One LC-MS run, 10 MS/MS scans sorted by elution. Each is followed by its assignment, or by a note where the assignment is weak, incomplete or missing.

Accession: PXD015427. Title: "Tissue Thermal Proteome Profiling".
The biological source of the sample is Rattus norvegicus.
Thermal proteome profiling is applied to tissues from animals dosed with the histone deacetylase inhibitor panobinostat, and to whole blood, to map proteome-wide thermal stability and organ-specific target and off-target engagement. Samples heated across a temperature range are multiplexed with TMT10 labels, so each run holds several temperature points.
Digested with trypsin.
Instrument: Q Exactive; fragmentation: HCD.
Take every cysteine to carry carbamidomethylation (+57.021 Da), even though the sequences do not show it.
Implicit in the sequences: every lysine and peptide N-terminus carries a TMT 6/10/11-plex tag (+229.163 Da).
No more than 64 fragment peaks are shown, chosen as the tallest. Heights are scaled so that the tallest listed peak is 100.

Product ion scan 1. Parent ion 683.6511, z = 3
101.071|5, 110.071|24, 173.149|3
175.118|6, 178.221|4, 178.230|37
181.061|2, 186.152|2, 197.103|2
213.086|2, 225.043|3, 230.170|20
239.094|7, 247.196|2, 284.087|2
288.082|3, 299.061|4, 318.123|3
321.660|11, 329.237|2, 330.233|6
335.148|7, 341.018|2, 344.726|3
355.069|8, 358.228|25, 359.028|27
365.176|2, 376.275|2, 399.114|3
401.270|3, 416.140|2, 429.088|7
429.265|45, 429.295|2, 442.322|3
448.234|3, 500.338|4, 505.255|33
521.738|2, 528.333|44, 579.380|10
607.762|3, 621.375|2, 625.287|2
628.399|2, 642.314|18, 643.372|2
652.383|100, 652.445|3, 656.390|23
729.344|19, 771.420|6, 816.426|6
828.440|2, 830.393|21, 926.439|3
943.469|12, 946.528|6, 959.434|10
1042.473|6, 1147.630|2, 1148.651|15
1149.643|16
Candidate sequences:
- QAVQN(deam)GDM(ox)ETSHGICR | confident
Identified fragments: 429.27 (b2); 528.33 (b3); 505.26 (y4); 358.23 (b1); 110.07 (imm H); 656.39 (b4); 830.39 (y7); 230.17 (intact tag); 729.34 (y6); 642.31 (y5); 943.47 (b7); 321.66 (y5^2+); 959.43 (y8); 335.15 (y2); 771.42 (b5); 330.23 (a1); 175.12 (y1); 1042.47 (y9-CH4SO); 101.07 (imm Q); 500.34 (a3); 288.08 (N(deam)GD internal); 448.23 (y3); 401.27 (a2); 318.12 (y2-NH3); 926.44 (b7-NH3); 628.40 (a4); 625.29 (y5-NH3); 828.44 (b6); 416.14 (QN(deam)GD internal); 365.18 (y6^2+)

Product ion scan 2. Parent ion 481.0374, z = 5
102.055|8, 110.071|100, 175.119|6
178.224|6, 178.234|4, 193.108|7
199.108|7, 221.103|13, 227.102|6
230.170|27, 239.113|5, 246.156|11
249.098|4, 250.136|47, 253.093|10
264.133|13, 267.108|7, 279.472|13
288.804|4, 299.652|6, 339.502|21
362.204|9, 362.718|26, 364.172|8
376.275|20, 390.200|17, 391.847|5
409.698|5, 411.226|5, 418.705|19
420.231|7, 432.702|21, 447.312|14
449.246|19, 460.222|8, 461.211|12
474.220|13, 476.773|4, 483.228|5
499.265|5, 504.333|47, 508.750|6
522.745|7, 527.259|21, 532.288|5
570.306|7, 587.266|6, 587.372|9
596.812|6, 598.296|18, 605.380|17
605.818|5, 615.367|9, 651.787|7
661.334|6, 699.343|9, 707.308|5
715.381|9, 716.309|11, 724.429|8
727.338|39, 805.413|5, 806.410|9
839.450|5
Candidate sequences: no peptide assigned

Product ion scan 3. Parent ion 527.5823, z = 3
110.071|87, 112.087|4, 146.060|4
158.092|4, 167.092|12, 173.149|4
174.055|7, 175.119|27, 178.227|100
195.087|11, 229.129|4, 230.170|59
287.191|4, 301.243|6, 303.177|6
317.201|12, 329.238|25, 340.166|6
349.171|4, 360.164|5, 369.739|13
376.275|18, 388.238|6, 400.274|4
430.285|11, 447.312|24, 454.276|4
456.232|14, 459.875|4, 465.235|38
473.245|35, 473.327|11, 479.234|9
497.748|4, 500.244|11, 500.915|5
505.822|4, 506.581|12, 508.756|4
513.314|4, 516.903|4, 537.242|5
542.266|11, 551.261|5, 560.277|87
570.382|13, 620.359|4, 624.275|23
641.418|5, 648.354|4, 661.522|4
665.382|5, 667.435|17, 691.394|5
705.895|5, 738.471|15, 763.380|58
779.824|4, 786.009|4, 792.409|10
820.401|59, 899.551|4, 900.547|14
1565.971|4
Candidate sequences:
- VTW(diox)DGHSGSM(ox)AR | fairly confident
Identified fragments: 560.28 (y6-CH4SO); 110.07 (imm H); 820.40 (b5); 230.17 (intact tag); 763.38 (b4); 473.25 (y5-CH4SO); 175.12 (y1); 329.24 (b1); 624.28 (y6); 430.29 (b2); 792.41 (a5); 479.23 (b6^2+); 301.24 (a1); 537.24 (y5); 551.26 (b8^2+); 620.36 (a3); 229.13 (y2-NH3); 648.35 (b3); 158.09 (y1-NH3); 112.09 (imm R-NH3)

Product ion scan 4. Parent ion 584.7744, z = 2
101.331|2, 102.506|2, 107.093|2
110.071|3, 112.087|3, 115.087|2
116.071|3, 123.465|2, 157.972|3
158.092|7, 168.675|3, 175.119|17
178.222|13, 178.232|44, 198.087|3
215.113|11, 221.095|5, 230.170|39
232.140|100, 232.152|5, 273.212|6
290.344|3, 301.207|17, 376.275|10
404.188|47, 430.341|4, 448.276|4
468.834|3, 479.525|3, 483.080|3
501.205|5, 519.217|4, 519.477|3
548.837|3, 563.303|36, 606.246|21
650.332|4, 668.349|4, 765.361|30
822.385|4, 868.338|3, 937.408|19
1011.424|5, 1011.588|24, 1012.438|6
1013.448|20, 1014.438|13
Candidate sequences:
- AFDSN(deam)GDGR | confident
Identified fragments: 232.14 (y2); 404.19 (y4); 230.17 (intact tag); 563.30 (b3); 765.36 (b5); 606.25 (y6); 937.41 (b7); 301.21 (b1); 175.12 (y1); 215.11 (y2-NH3); 158.09 (y1-NH3); 273.21 (a1); 501.21 (y5-H2O); 519.22 (y5); 650.33 (b4); 448.28 (b2); 822.39 (b6); 112.09 (imm R-NH3); 868.34 (y8)

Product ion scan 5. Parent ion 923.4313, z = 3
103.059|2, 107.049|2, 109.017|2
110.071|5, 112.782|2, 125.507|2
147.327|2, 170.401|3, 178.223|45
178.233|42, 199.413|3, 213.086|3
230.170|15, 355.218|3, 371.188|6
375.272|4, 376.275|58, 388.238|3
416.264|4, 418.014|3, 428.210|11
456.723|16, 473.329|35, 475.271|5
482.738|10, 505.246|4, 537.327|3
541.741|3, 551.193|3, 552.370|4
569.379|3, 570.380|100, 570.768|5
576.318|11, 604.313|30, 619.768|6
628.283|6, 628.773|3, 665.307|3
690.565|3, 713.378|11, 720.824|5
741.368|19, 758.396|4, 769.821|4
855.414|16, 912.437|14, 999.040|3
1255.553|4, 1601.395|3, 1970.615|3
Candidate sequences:
- ASSEHNGPMDGQN(deam)GAESSPDPPK | fairly confident
Identified fragments: 570.38 (y3); 376.28 (y1); 473.33 (y2); 604.31 (b4); 741.37 (b5); 456.72 (b7^2+); 855.41 (b6); 230.17 (intact tag); 912.44 (b7); 576.32 (a4); 428.21 (b6^2+); 713.38 (a5); 628.28 (b10^2+); 619.77 (b10-NH3^2+); 371.19 (b5^2+); 475.27 (b3); 570.77 (b9^2+); 110.07 (imm H); 720.82 (b12^2+); 505.25 (b8^2+); 769.82 (b13-NH3^2+); 552.37 (y3-H2O); 1255.55 (b10); 388.24 (b2); 213.09 (PD internal)

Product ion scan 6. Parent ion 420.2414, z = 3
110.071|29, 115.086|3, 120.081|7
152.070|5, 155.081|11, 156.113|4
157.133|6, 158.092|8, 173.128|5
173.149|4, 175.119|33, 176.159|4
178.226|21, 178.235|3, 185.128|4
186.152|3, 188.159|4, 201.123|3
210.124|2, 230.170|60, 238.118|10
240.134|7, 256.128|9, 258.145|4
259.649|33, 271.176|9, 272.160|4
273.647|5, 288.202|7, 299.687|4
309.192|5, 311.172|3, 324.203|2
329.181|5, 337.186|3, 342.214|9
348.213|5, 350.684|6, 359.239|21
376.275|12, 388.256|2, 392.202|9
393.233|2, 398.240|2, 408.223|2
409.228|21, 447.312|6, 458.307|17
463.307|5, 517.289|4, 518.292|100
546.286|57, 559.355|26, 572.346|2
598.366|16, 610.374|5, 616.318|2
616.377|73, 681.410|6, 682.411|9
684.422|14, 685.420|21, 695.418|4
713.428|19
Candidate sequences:
- YH(ox)PGTVALR | leaning
Identified fragments: 518.29 (a2); 616.38 (y6); 230.17 (intact tag); 546.29 (b2); 175.12 (y1); 110.07 (imm H); 559.36 (y5); 359.24 (y3); 713.43 (y7); 458.31 (y4); 598.37 (y6-H2O); 155.08 (PG internal); 238.12 (PGT-H2O internal); 271.18 (y2-NH3); 342.21 (y3-NH3); 256.13 (PGT internal); 392.20 (b5-H2O^2+); 158.09 (y1-NH3); 240.13 (GTV-H2O internal); 288.20 (y2); 350.68 (b4^2+); 157.13 (AL-CO internal); 329.18 (GTVA internal); 273.65 (b2^2+); 173.13 (TV-CO internal); 348.21 (y7-H2O^2+); 185.13 (AL internal); 695.42 (y7-H2O); 272.16 (TVA internal); 258.15 (GTV internal); 299.69 (y6-H2O^2+); 201.12 (TV internal); 393.23 (b1)

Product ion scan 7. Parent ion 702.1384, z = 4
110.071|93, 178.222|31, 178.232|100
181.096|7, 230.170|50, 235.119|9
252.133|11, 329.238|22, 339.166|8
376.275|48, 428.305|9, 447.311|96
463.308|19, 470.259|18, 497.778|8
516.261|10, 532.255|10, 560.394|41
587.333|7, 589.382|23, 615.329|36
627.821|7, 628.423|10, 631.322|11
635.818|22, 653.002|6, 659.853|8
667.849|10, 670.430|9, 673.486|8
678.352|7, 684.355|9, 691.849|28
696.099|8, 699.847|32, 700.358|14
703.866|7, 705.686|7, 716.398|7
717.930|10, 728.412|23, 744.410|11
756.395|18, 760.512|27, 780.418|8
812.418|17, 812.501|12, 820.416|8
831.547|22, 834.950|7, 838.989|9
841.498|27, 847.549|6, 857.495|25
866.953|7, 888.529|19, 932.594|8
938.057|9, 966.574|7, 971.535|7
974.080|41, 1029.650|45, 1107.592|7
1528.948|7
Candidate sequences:
- DGNVLLH(ox)EM(ox)QIQHPTASLIAK | doubtful
- DGNVLLH(ox)EM(ox)QIQHPTASIIAK | doubtful
- DGNVLLHEM(ox)QIQH(ox)PTASLIAK | doubtful
Identified fragments under the best match: 447.31 (y2); 110.07 (imm H); 230.17 (intact tag); 376.28 (y1); 1029.65 (y8); 560.39 (y3); 615.33 (b4); 699.85 (b10^2+); 760.51 (y5); 841.50 (b6); 728.41 (b5); 635.82 (b9^2+); 831.55 (y6); 756.40 (b11^2+); 470.26 (PTASL internal); 516.26 (b3); 235.12 (HP internal); 820.42 (b12^2+); 497.78 (b7^2+); 932.59 (y7); 673.49 (y4); 587.33 (a4)

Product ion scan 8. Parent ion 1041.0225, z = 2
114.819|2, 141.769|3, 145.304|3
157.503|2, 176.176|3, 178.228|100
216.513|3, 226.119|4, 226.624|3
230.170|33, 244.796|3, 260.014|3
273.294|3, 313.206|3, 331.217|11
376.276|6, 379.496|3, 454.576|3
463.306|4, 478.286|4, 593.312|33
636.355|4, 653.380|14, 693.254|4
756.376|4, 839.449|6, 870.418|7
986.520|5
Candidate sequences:
- TFDYNPQFADW(kyn)SK | fairly confident
Identified fragments: 230.17 (intact tag); 593.31 (b3); 653.38 (y3); 331.22 (b1); 870.42 (b5); 839.45 (y5); 376.28 (y1); 986.52 (y6); 478.29 (b2); 756.38 (b4); 636.36 (y3-NH3); 463.31 (y2)

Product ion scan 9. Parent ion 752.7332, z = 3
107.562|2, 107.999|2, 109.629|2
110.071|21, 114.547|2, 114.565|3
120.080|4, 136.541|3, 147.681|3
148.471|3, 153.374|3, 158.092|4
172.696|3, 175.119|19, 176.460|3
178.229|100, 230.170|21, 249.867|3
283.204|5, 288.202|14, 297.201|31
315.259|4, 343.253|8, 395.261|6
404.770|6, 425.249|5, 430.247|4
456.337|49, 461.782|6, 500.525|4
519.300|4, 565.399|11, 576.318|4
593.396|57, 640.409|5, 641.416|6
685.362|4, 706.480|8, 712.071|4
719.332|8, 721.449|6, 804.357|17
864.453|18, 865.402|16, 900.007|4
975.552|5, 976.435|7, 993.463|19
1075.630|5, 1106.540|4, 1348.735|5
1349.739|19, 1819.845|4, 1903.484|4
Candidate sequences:
- LLHITDNNLQEW(diox)TEIR | fairly confident
Identified fragments: 593.40 (b3); 456.34 (b2); 297.20 (b3^2+); 230.17 (intact tag); 110.07 (imm H); 175.12 (y1); 993.46 (y7); 865.40 (y6); 288.20 (y2); 565.40 (a3); 706.48 (b4); 343.25 (b1); 719.33 (y5-NH3); 976.44 (y7-NH3); 395.26 (b5-H2O^2+); 461.78 (b6^2+); 315.26 (a1); 158.09 (y1-NH3); 1106.54 (y8)

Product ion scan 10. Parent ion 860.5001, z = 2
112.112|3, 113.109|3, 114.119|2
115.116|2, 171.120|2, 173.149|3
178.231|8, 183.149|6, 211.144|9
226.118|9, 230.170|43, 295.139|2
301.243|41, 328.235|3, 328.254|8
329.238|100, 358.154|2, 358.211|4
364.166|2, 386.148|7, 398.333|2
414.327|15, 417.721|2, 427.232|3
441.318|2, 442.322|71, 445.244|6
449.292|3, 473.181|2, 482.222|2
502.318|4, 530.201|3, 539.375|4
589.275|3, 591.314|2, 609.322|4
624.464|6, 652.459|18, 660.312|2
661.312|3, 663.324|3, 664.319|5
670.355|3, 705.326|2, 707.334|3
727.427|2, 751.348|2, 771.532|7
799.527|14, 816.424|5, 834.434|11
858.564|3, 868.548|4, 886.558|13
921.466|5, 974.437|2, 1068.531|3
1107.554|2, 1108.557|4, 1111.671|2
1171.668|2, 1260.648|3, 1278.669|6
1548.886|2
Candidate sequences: no confident match